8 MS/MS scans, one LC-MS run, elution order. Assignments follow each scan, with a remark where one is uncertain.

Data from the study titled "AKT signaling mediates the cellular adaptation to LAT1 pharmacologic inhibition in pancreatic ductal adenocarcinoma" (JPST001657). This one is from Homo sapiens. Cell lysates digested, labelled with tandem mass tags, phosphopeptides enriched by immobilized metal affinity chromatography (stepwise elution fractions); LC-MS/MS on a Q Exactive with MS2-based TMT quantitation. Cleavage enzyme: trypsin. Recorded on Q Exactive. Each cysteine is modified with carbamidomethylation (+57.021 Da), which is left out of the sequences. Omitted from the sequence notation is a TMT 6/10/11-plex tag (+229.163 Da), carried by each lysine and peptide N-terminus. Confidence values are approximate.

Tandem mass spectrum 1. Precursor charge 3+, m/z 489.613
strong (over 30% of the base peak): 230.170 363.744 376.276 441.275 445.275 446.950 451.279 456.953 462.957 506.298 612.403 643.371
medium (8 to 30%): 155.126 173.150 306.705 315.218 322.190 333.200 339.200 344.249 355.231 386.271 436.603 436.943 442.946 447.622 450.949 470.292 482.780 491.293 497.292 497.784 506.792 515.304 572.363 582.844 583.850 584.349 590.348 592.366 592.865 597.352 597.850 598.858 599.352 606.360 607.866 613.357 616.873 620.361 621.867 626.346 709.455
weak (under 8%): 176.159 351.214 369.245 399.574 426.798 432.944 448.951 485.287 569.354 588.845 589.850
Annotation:
y1+: 376.276
y3++: 315.218
y4++: 363.744
b1+: 386.271
y3-NH3+: 612.403
y3-NH3++: 306.705
y4-NH3+: 709.455
y4-NH3++: 355.231
b2-NH3+: 470.292
b4-H3PO4+: 643.371
b4-H3PO4++: 322.190
b7-H3PO4++: 497.292
prec-H3PO4+++: 456.953
int(PPR): 351.214
cleaved tag: 230.170
Top hit: RTSS(ph)PPRK
Assignment confidence: 75%
Also possible: RTS(ph)SPPRK, 20%
These differ only in where the modification sits.
Protein: Serine/arginine repetitive matrix protein 1 (SRRM1, Q8IYB3)

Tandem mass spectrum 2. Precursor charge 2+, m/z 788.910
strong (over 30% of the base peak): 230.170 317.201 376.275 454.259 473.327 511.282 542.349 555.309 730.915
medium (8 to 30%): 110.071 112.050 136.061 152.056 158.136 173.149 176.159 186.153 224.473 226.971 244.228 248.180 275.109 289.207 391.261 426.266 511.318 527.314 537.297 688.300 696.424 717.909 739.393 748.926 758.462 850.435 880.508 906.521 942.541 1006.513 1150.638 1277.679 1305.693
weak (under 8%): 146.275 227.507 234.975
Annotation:
y1+: 376.275
y2+: 473.327
b1+: 317.201
b2+: 454.259
b3+: 555.309
b5+: 739.393
y3-H3PO4+: 542.349
b3-H2O+: 537.297
b8-H3PO4+: 1006.513
a1+: 289.207
a2+: 426.266
a3+: 527.314
imm. H: 110.071
cleaved tag: 230.170
Top hit: SHTPSPTS(ph)PK
Assignment confidence: 90%
Modifications: phosphorylation on S8; Share of listed intensity explained: 52%; Protein: Adenylyl cyclase-associated protein 2 (CAP2, P40123)

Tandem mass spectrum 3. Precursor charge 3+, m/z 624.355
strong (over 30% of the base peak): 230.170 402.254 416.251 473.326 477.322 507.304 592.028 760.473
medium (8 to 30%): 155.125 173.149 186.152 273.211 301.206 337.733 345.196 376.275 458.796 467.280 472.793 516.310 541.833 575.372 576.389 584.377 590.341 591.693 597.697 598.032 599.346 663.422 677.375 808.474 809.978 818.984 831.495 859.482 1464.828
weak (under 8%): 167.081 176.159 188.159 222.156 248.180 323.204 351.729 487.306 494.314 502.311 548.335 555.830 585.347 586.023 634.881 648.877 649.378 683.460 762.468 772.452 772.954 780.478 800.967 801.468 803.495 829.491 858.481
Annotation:
y1+: 376.275
y2+: 477.322
y3+: 576.389
y4+: 663.422
y5+: 760.473
b1+: 345.196
b2++: 351.729
b3+: 831.495
b3++: 416.251
b4++: 472.793
y6-H3PO4+: 829.491
b5-H3PO4++: 507.304
b6-H3PO4++: 555.830
b7-H3PO4++: 599.346
b8-H3PO4++: 648.877
a3+: 803.495
prec-H3PO4+++: 591.693
cleaved tag: 230.170
prec-H3PO4+++ 13C: 592.028
b8-H3PO4++ 13C: 649.378
Top hit: DKEIS(ph)PSVTK
Assignment confidence: 99%
Modifications: phosphorylation on S5; Share of listed intensity explained: 51%; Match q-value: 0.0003; Protein: RING1 and YY1-binding protein (RYBP, Q8N488)

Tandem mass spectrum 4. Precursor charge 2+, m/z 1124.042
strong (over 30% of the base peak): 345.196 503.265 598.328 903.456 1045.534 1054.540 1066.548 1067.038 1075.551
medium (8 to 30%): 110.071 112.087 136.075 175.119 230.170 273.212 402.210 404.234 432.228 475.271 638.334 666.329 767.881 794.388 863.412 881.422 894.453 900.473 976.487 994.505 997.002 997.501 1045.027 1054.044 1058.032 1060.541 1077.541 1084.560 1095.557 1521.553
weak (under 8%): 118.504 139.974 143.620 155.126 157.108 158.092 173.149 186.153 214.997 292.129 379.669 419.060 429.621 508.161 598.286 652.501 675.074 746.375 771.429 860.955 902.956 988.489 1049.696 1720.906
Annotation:
y1+: 175.119
b1+: 345.196
b2+: 432.228
b3+: 503.265
b4+: 666.329
b5+: 794.388
b6+: 881.422
b7+: 994.505
b8+: 1095.557
y1-H2O+: 157.108
y1-NH3+: 158.092
y4-H3PO4+: 402.210
y6-H3PO4+: 598.328
y16-H3PO4++: 902.956
b6-H2O+: 863.412
b7-H2O+: 976.487
b8-H2O+: 1077.541
b11-NH3++: 767.881
a2+: 404.234
a3+: 475.271
a4+: 638.334
imm. H: 110.071
imm. R-NH3: 112.087
imm. Y: 136.075
cleaved tag: 230.170
Top hit: DSAYQSITHYRPVS(ph)ASR
Assignment confidence: 75%
Also possible: DSAYQSITHYRPVSAS(ph)R, 25%
These differ only in where the modification sits.
Protein: Emerin (EMD, P50402)

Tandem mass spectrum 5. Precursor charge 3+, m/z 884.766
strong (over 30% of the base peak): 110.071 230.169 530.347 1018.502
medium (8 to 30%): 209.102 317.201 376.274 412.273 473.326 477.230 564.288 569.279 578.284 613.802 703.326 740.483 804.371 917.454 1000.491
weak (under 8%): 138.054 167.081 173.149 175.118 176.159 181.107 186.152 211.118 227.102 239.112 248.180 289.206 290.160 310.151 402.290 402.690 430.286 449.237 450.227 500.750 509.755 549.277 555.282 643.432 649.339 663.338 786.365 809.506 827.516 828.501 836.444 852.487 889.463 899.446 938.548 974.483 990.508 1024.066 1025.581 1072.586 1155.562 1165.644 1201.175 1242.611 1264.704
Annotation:
y1+: 376.274
y2+: 473.326
y3+: 530.347
y4+: 643.432
y5+: 740.483
b1+: 317.201
b2+: 477.230
b4+: 703.326
b5+: 804.371
b6+: 917.454
b7+: 1018.502
b8+: 1155.562
b8++: 578.284
b9++: 613.802
b10++: 663.338
y6-H3PO4+: 809.506
y6-H2O+: 889.463
y7-H3PO4+: 938.548
y7-H2O++: 509.755
y8-H3PO4+: 1025.581
b5-H2O+: 786.365
b6-H2O+: 899.446
b7-H2O+: 1000.491
b8-H2O++: 569.279
a1+: 289.206
a2+: 449.237
a7+: 990.508
int(HA-CO): 181.107
int(HA): 209.102
int(TH-CO): 211.118
int(PE): 227.102
int(TH): 239.112
int(THA): 310.151
imm. H: 110.071
cleaved tag: 230.169
Top hit: SCPETLTHAVGM(ox)SES(ph)PIGPK
Assignment confidence: 75%
Also possible: SCPETLTHAVGM(ox)S(ph)ESPIGPK, 20%
These differ only in where the modification sits.
Protein: Tensin-3 (TNS3, Q68CZ2)

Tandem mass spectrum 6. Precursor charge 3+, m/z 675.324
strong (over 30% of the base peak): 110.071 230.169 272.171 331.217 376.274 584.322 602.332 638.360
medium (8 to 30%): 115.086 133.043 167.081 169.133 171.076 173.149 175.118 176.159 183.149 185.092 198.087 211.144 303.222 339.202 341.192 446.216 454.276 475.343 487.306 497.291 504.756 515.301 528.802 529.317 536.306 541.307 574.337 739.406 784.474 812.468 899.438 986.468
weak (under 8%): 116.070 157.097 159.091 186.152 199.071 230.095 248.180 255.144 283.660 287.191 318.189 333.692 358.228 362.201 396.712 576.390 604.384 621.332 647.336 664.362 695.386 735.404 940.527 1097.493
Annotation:
y1+: 175.118
y2+: 272.171
b1+: 331.217
b3+: 515.301
b4+: 602.332
b6+: 812.468
b7+: 940.527
y2-NH3+: 255.144
y3-H3PO4+: 341.192
y4-H3PO4+: 454.276
y5-H3PO4+: 541.307
y6-H3PO4+: 638.360
y7-H3PO4+: 739.406
y8-H3PO4+: 899.438
y9-H3PO4+: 986.468
b3-H2O+: 497.291
b4-H2O+: 584.322
a1+: 303.222
a3+: 487.306
a4+: 574.337
a6+: 784.474
int(PS-CO): 157.097
int(PS-H2O): 167.081
int(PL-CO): 183.149
int(PS): 185.092
int(PL): 211.144
int(PLQ): 339.202
imm. C(cam): 133.043
cleaved tag: 230.169
Top hit: TPSSPLQSCTPSLS(ph)PR
Assignment confidence: 90%
Modifications: phosphorylation on S14; Share of listed intensity explained: 67%; Protein: Adrenocortical dysplasia protein homolog (ACD, Q96AP0)

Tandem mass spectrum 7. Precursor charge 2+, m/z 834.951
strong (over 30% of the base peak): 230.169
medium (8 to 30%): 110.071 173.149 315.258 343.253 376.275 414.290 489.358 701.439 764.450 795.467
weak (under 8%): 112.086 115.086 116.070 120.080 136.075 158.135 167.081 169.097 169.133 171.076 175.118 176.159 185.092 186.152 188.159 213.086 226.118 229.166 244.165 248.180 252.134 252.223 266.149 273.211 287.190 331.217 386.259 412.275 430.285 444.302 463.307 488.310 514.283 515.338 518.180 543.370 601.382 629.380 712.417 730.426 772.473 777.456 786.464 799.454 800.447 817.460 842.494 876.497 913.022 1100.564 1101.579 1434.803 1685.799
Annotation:
y1+: 376.275
y2+: 489.358
y4+: 701.439
y5+: 772.473
b1+: 343.253
b2+: 414.290
b3+: 515.338
b4+: 629.380
b5+: 730.426
b5-H2O+: 712.417
b6-H3PO4+: 799.454
a1+: 315.258
a4+: 601.382
cleaved tag: 230.169
Top hit: LATNTS(ph)APDLK
Assignment confidence: 95%
Modifications: phosphorylation on S6; Share of listed intensity explained: 53%; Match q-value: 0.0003; Protein: Microtubule-associated protein 4 (MAP4, P27816)

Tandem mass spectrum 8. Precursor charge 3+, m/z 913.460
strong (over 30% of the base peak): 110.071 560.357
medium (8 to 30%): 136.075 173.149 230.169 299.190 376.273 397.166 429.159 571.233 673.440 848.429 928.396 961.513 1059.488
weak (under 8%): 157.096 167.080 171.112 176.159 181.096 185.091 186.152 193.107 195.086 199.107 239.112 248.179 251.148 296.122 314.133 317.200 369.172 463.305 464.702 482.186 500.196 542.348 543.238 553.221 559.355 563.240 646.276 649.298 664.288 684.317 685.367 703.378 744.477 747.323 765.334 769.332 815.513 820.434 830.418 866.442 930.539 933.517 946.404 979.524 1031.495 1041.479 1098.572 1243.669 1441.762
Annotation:
y1+: 376.273
y2+: 463.305
y3+: 560.357
y4+: 673.440
y5+: 744.477
y6+: 815.513
y7+: 930.539
y10+: 1243.669
y12+: 1441.762
b1+: 397.166
b6+: 946.404
b7+: 1059.488
b9++: 649.298
y3-H2O+: 542.348
b3-H2O+: 563.240
b4-H2O+: 664.288
b5-H3PO4+: 685.367
b5-H2O+: 765.334
b6-H3PO4+: 848.429
b6-H2O+: 928.396
b7-H3PO4+: 961.513
b7-H2O+: 1041.479
b8-H3PO4+: 1098.572
a1+: 369.172
a7+: 1031.495
int(PS-CO): 157.096
int(PS-H2O): 167.080
int(TP-CO): 171.112
int(TP-H2O): 181.096
int(PS): 185.091
int(TP): 199.107
int(HT): 239.112
int(LH): 251.148
int(PSE-H2O): 296.122
int(PSE): 314.133
int(PSED): 429.159
int(PSEDA): 500.196
int(PSEDAA): 571.233
imm. H: 110.071
imm. Y: 136.075
cleaved tag: 230.169
Top hit: S(ph)PSTTYLHTPTPSEDAAIPSK
Assignment confidence: 98%
Modifications: phosphorylation on S1; Share of listed intensity explained: 80%; Protein: Chromatin assembly factor 1 subunit A (CHAF1A, Q13111)